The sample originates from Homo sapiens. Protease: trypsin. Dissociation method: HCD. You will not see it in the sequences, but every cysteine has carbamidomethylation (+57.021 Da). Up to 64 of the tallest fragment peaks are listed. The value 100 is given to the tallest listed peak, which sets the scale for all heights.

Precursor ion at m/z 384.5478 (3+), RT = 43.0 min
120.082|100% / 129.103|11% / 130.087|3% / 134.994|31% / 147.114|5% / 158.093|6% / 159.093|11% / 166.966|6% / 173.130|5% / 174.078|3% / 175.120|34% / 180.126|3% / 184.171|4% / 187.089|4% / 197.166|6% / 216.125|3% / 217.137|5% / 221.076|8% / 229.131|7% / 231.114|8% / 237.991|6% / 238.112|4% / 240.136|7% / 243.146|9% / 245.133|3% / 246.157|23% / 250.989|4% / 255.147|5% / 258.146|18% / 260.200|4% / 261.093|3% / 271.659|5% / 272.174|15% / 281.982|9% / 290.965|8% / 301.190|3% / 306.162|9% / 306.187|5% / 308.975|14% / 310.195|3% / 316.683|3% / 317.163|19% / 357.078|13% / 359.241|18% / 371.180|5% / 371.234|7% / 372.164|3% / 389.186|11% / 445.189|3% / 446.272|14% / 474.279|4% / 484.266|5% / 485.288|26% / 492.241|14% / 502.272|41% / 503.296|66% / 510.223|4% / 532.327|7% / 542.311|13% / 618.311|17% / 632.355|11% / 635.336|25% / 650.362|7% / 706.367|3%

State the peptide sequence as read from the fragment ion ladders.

Precursor m/z 384.5478, charge 3+, neutral mass 1150.622 Da.

The y-ion series, read from the C-terminus, with a start of 19.018 (water plus a proton):
y1 175.120: +156.102 = R
y2 246.157: +71.037 = A
y3 359.241: +113.084 = L/I
y4 446.272: +87.031 = S
y5 503.296: +57.024 = G
y6 650.362: +147.066 = F
What is left from the last y ion to MH+: 501.27 = a gap that this step does not resolve

From the N-terminus, the b series, with one proton (1.007) as its origin:
b2 258.146: +257.139 = a mass that would fit E + K, or R + T
b3 389.186: +131.040 = M
b4 502.272: +113.086 = L/I
b6 706.367: +204.095 = a mass that would fit F + G

Sequence with mass gaps: <gap 257.139>MLFGSLAR. Any L could be I.

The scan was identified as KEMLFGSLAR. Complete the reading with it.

257.139 = KE (calculated 257.138)
The peptide's calculated mass is 1150.617 Da.

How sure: 99%
Fragment assignments: 175.120 y1, 246.157 y2, 359.241 y3, 180.126 y3²⁺, 446.272 y4, 503.296 y5, 650.362 y6, 258.146 b2, 389.186 b3, 502.272 b4, 706.367 b6, 158.093 y1-NH3, 229.131 y2-NH3, 485.288 y5-H2O, 243.146 y5-H2O²⁺, 632.355 y6-H2O, 316.683 y6-H2O²⁺, 240.136 b2-H2O, 371.180 b3-H2O, 372.164 b3-NH3, 484.266 b4-H2O, 474.279 a4, 217.137 internal-ML-CO, 245.133 internal-ML, 261.093 internal-EM, 120.082 imm F